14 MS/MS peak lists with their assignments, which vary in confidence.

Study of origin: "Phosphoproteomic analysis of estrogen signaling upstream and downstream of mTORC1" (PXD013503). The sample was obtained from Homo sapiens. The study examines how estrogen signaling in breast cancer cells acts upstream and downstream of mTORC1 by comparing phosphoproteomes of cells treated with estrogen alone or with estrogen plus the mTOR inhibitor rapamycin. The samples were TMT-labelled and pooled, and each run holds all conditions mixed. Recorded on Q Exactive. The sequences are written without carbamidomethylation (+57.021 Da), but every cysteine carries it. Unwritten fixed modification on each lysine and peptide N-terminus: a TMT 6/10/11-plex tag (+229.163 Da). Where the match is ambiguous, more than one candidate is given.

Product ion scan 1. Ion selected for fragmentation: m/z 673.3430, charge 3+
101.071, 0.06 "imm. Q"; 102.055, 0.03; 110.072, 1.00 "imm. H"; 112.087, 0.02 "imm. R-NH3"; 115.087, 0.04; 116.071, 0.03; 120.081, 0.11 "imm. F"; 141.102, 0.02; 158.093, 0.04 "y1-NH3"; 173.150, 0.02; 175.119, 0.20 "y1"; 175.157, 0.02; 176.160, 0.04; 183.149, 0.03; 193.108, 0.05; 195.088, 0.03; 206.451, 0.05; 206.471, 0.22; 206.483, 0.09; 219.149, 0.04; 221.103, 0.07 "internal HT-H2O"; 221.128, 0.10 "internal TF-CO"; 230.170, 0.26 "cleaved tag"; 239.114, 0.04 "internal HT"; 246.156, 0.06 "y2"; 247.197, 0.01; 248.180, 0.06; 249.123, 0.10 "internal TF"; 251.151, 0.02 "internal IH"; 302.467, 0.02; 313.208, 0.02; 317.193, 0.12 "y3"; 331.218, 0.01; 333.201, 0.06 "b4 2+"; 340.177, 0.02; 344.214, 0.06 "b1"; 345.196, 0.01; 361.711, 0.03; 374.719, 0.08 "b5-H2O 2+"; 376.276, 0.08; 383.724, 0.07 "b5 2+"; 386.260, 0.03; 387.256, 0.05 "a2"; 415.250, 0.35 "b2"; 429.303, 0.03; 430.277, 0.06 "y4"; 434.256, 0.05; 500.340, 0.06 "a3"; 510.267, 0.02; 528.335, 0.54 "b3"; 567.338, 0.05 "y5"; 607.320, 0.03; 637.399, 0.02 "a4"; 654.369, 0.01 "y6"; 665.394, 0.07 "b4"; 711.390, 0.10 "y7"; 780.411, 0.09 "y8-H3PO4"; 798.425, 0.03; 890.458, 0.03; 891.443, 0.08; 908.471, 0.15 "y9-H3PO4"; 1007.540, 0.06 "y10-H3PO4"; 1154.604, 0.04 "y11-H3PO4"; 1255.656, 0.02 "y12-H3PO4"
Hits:
1) NAIHTFVQS(+79.97)GSHLAAR, 98%

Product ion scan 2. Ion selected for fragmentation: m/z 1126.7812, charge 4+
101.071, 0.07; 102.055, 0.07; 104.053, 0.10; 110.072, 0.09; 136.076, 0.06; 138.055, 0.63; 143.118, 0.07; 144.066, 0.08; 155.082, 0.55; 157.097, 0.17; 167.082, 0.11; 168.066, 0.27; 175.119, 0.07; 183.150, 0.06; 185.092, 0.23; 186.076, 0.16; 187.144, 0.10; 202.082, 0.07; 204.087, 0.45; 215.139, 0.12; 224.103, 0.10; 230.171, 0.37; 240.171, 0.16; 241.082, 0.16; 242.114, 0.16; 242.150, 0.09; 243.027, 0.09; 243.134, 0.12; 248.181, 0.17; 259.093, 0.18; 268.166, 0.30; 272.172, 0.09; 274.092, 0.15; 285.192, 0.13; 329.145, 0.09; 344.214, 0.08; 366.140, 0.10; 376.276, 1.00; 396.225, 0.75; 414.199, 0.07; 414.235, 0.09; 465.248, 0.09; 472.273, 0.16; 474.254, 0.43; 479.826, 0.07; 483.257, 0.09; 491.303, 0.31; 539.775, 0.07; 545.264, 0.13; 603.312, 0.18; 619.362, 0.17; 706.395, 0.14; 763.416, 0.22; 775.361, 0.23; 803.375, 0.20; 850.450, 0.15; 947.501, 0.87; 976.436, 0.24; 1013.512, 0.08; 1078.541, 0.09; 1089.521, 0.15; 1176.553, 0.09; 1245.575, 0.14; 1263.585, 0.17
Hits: none found

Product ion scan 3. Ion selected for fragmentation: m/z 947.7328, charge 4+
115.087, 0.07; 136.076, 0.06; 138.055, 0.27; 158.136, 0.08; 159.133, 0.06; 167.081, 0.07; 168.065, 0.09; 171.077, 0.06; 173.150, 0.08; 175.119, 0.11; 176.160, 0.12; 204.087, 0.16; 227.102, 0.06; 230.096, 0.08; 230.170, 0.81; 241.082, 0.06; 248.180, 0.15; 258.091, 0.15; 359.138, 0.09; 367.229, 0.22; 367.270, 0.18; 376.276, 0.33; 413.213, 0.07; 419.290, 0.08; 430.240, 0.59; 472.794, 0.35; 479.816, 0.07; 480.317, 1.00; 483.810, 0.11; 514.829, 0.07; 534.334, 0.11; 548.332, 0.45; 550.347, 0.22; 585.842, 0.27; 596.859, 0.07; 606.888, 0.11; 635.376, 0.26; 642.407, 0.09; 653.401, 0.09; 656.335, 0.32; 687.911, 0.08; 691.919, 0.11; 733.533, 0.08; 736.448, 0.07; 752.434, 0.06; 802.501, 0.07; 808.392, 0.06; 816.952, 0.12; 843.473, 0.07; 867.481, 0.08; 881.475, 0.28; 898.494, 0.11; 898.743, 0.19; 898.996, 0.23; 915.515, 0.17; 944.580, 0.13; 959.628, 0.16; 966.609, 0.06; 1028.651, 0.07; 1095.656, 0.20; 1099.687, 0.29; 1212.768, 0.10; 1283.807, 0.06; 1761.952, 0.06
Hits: no peptide assigned

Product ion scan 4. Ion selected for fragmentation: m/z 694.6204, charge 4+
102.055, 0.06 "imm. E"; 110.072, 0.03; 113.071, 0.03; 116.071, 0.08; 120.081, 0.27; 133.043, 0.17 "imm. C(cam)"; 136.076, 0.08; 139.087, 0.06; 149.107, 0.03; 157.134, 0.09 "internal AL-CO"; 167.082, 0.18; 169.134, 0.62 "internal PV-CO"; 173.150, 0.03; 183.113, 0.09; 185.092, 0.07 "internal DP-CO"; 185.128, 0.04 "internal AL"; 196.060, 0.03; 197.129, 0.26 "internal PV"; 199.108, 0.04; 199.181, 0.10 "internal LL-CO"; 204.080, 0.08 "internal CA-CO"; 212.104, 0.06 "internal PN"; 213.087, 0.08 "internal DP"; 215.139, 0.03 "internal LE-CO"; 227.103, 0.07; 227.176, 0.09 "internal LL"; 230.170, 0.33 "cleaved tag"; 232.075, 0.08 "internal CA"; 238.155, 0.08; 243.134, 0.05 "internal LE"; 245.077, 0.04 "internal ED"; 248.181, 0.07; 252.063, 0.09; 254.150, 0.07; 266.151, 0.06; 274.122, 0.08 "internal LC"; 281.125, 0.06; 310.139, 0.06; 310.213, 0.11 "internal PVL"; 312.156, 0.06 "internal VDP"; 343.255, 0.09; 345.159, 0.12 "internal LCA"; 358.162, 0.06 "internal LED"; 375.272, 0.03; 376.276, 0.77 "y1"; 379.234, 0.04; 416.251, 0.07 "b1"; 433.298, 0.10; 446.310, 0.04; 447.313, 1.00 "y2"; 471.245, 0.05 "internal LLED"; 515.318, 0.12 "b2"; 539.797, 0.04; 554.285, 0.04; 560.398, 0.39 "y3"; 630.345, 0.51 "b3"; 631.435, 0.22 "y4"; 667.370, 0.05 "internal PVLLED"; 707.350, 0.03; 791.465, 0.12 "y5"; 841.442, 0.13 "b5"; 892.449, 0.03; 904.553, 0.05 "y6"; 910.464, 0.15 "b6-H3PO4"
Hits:
1) WVDPNS(+79.97)PVLLEDPVLCALAK at M+1, 99%

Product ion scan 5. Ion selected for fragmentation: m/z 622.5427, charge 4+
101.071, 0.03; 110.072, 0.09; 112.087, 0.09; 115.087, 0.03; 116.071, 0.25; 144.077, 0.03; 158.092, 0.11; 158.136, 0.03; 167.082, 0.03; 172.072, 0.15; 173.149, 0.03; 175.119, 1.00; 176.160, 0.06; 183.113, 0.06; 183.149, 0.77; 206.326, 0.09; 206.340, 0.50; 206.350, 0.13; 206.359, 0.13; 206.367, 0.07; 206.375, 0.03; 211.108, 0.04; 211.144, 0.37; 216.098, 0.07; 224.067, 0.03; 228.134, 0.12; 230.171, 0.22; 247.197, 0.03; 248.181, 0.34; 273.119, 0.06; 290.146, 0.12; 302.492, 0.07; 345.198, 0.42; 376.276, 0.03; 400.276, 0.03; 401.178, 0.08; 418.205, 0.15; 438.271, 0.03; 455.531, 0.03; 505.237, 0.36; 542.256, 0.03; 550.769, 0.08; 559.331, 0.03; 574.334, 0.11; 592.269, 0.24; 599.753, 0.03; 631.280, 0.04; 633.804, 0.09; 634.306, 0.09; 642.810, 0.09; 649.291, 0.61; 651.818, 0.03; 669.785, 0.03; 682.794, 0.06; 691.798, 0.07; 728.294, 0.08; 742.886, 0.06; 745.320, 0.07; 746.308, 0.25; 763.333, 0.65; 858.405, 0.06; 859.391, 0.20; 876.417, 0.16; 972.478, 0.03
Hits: no reliable match

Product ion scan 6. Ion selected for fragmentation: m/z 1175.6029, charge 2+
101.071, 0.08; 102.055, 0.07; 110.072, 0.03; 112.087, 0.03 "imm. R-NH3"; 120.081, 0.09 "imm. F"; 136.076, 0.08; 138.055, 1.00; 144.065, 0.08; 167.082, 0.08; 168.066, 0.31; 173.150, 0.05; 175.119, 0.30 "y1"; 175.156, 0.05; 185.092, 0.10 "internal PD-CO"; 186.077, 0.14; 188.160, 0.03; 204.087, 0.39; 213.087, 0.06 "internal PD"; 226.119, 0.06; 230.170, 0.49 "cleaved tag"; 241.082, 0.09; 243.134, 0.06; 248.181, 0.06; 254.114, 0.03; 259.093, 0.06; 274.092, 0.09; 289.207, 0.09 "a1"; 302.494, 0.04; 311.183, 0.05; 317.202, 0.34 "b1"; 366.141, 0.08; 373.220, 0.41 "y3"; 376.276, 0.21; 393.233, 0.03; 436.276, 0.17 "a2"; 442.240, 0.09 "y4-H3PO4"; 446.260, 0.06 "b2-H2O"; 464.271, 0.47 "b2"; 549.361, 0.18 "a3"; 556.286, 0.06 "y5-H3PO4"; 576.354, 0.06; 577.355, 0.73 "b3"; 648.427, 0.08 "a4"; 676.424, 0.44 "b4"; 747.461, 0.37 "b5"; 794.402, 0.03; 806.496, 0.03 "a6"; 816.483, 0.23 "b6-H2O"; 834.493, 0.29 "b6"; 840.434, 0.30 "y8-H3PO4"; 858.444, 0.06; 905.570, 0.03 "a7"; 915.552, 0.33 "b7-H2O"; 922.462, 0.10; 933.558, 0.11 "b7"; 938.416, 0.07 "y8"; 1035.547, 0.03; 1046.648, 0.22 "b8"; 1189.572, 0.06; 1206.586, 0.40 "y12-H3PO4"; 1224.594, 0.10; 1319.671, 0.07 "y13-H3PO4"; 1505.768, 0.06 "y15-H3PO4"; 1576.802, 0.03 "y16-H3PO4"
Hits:
1) SFLVASVLPGPDGNINS(+79.97)PTR, 99%

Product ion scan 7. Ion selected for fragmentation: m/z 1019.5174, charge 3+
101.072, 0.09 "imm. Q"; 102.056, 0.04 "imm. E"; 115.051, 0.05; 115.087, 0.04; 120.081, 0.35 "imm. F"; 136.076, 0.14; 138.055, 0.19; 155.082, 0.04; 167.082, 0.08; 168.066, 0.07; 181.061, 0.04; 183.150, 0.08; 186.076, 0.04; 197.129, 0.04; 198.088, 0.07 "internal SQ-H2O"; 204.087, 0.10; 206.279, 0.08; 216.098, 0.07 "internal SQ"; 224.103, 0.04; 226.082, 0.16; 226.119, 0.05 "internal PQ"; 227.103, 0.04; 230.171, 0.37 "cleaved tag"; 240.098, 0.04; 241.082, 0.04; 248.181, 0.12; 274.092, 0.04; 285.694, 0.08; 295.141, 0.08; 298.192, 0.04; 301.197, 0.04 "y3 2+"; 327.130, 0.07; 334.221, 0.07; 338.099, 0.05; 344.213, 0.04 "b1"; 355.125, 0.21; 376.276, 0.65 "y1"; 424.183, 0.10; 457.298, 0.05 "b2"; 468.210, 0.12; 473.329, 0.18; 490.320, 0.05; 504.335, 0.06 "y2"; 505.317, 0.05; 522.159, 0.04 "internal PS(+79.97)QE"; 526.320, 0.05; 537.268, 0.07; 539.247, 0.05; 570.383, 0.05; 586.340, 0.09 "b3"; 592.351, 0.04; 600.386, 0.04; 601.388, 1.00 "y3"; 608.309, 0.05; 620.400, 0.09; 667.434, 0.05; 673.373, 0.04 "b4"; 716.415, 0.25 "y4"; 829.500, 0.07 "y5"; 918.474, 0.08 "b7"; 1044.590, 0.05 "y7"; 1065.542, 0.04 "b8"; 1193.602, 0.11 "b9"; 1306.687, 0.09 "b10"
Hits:
1) NLESSTGFQIPS(+79.97)QELASQIDPQK at M+1, 90%
2) NLESSTGFQIPSQELAS(+79.97)QIDPQK at M+1, 10%

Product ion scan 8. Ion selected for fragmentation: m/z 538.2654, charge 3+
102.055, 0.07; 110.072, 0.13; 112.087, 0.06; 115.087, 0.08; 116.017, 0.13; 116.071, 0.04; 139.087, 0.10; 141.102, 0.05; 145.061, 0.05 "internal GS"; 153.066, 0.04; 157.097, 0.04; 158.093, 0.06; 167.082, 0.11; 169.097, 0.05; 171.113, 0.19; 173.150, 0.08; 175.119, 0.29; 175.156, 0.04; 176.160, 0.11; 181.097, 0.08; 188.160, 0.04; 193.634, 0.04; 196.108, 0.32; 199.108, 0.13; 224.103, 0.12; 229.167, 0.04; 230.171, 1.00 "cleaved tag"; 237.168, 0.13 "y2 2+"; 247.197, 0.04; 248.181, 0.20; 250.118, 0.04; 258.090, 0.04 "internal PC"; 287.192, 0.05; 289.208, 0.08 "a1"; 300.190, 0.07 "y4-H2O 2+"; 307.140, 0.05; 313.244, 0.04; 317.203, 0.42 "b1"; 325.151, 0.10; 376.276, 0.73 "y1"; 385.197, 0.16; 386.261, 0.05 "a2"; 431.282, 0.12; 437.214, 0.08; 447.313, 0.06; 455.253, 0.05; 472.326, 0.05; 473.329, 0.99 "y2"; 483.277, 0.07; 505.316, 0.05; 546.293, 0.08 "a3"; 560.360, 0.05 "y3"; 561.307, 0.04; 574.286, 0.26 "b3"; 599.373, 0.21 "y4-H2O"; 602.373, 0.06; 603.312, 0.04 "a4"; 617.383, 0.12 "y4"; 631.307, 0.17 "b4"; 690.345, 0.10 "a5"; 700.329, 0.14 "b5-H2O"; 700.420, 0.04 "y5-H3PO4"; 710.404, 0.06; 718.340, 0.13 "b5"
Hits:
1) SPCGSPT(+79.97)GSPK, 50%
2) SPCGSPTGS(+79.97)PK, 35%
3) SPCGS(+79.97)PTGSPK, 15%

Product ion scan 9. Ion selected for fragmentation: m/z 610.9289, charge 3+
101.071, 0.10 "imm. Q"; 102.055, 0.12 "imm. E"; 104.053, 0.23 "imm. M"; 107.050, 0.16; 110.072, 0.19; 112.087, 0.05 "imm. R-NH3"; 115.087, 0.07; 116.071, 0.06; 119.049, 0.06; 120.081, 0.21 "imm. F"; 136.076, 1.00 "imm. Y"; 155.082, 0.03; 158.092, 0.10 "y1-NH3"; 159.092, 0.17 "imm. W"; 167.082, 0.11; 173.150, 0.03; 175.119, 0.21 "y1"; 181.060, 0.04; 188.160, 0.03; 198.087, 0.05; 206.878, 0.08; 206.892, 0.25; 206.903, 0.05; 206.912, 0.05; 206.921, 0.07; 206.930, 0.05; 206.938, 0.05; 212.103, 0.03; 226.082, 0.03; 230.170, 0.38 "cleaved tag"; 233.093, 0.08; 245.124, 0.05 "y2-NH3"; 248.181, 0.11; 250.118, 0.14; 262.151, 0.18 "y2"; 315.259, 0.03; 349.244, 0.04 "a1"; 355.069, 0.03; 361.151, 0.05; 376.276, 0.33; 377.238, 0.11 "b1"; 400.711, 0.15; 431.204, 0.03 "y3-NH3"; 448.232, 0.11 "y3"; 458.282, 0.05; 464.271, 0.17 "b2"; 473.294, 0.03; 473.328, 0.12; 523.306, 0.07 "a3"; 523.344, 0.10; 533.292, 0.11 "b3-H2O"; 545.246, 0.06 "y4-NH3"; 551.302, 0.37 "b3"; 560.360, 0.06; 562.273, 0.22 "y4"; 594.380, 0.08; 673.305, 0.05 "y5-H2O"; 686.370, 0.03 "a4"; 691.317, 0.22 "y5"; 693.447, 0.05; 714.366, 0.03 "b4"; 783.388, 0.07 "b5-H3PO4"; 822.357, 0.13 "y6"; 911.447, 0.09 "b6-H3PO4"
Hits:
1) FSSYS(+79.97)QMENWSR, 98%

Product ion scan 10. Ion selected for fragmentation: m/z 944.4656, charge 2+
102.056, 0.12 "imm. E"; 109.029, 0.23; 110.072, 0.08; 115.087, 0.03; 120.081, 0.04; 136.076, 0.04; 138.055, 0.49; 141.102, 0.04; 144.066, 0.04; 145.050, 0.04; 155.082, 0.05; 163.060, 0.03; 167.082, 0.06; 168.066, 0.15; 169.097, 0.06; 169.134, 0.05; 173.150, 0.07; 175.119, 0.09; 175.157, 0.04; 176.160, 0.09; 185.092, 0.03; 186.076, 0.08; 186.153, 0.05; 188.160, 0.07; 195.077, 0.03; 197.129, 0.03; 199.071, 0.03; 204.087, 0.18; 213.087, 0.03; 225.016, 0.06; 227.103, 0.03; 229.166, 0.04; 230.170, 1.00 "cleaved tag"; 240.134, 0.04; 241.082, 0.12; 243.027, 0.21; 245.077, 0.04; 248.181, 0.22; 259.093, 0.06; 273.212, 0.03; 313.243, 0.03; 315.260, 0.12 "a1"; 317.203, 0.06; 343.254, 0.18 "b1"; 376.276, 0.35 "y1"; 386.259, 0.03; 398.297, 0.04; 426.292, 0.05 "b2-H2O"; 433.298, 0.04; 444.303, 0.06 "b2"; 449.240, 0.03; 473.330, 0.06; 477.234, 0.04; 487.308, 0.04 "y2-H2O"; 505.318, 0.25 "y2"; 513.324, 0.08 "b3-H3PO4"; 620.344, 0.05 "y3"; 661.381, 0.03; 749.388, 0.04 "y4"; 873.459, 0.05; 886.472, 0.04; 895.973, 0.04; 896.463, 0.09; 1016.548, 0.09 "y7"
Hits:
1) LTS(+79.97)CTPGLEDEK, 55%
2) LTSCT(+79.97)PGLEDEK, 40%

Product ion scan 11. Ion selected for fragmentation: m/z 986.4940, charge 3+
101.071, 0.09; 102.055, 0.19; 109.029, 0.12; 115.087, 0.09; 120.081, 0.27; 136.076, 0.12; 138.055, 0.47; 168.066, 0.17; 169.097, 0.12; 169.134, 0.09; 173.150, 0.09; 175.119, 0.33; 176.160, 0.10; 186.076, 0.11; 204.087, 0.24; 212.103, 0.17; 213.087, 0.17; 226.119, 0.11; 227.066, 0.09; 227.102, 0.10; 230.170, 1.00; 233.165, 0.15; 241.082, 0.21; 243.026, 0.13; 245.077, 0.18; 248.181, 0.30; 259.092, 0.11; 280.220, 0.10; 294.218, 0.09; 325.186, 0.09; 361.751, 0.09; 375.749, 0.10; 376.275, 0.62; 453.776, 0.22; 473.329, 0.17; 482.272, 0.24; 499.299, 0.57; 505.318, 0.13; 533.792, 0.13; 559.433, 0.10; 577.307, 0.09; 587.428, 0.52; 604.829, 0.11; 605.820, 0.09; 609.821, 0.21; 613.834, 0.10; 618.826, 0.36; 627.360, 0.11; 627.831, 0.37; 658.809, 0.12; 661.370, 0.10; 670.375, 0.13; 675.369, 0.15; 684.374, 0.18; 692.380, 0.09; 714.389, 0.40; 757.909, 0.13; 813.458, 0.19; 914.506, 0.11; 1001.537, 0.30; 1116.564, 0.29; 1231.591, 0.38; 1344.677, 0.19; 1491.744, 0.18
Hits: no reliable match

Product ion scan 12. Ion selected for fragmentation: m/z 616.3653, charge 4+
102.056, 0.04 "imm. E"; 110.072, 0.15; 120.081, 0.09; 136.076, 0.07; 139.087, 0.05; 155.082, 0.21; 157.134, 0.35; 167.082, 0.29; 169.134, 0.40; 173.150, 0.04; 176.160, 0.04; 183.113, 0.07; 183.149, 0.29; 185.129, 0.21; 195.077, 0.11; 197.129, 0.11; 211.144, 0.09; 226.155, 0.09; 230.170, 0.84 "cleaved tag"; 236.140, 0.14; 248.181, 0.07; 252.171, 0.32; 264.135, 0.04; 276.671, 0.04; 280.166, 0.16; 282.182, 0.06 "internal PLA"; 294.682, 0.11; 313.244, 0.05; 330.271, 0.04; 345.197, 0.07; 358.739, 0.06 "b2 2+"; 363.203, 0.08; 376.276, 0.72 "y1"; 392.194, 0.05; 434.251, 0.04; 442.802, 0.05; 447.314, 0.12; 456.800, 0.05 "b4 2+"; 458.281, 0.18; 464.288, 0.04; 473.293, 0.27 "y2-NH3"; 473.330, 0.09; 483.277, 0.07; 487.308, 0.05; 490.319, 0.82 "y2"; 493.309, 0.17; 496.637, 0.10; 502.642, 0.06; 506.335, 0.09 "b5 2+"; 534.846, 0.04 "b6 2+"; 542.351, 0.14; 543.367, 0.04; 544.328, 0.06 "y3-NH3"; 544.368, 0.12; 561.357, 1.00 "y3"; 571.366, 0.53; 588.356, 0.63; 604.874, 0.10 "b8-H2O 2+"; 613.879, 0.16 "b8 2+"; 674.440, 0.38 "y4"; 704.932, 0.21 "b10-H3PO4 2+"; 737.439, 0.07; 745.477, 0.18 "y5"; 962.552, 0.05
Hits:
1) KEPVVGGTLS(+79.97)PLALANK at M+1, 85%
2) KEPVVGGT(+79.97)LSPLALANK at M+1, 10%

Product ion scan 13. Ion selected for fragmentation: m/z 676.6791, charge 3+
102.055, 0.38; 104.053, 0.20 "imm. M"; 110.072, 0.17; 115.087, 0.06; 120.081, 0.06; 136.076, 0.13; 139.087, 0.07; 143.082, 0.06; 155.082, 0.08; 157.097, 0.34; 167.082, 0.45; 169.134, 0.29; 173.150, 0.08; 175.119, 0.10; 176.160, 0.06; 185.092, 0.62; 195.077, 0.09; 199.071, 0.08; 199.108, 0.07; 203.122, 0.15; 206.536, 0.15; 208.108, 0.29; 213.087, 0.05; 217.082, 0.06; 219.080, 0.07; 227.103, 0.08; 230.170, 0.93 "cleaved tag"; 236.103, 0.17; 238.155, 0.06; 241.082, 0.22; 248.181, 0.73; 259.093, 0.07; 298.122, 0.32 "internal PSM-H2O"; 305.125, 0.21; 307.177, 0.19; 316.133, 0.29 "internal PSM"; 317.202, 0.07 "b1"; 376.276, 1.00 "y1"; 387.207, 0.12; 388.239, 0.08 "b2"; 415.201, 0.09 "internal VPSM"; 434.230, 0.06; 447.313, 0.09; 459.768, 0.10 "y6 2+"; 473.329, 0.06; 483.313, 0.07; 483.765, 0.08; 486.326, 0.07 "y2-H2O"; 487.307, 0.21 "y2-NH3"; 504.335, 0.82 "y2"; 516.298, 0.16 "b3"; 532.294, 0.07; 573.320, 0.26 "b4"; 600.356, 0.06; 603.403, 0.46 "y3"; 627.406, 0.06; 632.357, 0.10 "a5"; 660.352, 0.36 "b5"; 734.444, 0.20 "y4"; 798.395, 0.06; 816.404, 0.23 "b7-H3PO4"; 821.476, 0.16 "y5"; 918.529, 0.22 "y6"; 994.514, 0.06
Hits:
1) SAQGSSS(+79.97)PVPSMVQK, 80%
2) SAQGSS(+79.97)SPVPSMVQK, 20%

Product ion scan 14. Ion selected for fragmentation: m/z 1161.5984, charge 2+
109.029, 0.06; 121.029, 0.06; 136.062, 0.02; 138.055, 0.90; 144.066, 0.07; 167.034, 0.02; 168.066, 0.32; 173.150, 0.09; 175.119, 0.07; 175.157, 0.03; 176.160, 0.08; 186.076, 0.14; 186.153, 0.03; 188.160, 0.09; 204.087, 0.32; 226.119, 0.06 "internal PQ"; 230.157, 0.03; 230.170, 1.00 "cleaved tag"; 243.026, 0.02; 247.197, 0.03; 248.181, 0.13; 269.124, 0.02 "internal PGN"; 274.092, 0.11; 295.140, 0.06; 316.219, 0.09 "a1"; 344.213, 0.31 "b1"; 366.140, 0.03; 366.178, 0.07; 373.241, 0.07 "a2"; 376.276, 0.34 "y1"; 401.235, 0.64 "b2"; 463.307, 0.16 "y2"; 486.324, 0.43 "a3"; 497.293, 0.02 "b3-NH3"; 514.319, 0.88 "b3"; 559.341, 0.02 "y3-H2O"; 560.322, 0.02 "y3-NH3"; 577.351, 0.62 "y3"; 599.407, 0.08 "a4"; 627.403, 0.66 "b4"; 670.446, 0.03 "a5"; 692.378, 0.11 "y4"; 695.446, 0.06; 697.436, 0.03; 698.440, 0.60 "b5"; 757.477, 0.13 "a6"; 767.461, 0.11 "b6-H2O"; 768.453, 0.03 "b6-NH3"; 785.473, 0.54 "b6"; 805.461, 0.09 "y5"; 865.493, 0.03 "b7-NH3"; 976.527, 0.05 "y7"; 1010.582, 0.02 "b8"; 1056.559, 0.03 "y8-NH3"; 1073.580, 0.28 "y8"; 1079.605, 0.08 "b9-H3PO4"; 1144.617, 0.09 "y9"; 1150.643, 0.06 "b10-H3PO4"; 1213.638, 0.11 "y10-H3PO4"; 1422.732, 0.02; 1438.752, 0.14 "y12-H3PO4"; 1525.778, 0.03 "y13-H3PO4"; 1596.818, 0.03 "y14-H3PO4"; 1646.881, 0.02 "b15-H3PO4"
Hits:
1) NGILASPQS(+79.97)APGNLDNSK at M+1, 99%